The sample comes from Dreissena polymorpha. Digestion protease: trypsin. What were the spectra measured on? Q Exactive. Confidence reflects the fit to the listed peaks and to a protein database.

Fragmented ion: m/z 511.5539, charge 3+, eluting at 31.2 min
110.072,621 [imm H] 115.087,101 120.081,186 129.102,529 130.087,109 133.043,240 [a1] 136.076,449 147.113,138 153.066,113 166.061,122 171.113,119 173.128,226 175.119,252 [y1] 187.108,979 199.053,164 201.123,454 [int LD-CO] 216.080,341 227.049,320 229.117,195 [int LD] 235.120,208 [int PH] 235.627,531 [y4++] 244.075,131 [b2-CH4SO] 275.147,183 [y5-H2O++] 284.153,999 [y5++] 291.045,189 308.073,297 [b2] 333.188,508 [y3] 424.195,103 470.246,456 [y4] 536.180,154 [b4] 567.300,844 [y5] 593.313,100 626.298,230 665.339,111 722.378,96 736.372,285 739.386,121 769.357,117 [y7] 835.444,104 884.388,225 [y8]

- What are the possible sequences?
  C[Carbamidomethyl]M[Oxidation]LDIDSDPHSAR (confidence 0.99)

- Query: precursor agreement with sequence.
  Error in ppm: +0.2 (calculated m/z 511.5538).